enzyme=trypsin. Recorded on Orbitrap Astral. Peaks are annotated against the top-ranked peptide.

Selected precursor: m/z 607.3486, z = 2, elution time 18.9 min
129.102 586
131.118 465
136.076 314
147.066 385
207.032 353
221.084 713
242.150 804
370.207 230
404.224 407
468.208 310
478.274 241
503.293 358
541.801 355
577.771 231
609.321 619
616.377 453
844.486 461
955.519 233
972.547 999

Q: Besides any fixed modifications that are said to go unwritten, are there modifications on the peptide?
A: No modification to report.

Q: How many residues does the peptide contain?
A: Its length is 11 residues.

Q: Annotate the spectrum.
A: 972.547 = y9, 242.150 = b2, 844.486 = y8, 616.377 = y6, 404.224 = y4, 503.293 = y5, 541.801 = y10-H2O++, 955.519 = y9-NH3, 370.207 = b3

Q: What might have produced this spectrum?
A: IQQEVLVTAGR
Assignment confidence: almost certain

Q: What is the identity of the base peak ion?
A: m/z 972.547 is due to y9, that is, the last 9 residues (QEVLVTAGR), charge 1+.

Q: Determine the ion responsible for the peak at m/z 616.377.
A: The peak at m/z 616.377 is the ion y6, which here means the last 6 residues (LVTAGR), charge 1+.

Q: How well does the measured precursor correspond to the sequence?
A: m/z (calc) = 607.3486; error = 0.0 ppm.

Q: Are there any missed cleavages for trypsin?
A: None.